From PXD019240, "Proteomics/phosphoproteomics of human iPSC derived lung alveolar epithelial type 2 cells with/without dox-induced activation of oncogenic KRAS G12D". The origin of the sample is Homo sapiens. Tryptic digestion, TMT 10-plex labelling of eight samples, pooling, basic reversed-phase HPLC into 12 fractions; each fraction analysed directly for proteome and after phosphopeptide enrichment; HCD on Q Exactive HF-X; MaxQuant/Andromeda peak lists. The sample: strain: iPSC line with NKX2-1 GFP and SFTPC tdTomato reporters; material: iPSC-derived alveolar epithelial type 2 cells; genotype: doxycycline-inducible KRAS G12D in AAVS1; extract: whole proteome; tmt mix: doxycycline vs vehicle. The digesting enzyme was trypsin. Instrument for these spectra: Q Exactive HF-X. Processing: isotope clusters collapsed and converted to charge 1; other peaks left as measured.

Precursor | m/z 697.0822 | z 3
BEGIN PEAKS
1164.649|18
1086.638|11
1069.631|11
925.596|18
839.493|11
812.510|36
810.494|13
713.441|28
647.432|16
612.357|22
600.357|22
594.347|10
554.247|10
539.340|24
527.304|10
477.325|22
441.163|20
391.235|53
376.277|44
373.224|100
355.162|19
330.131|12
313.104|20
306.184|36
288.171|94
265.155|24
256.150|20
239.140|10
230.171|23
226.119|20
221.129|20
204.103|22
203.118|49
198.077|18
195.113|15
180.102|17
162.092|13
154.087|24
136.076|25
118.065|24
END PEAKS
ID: (tmt)-ALADIVIPQEYGITK(tmt) - 99%
Molecular formula: C91[13C]8H163N19[15N]2O27
Monoisotopic mass: 2088.2236 Da
Mass error: +0.5 ppm
Matched intensity: 28%
Backbone bonds with an ion: 8 of 14
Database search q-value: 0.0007
Source protein: Inositol hexakisphosphate and diphosphoinositol-pentakisphosphate kinase 2 (PPIP5K2, O43314)
Location: 754-768
Protein's organism: Homo sapiens
Order taken from the database: A1-D4, P8-E10, G12-I13
Ions assigned: 136.08 imm(Y), 230.17 tag ion, 355.16 int PQE, 376.28 y1, 477.33 y2, 600.36 b4, 647.43 y4, 713.44 b5, 810.49 y5, 812.51 b6, 925.60 b7, 1164.65 y8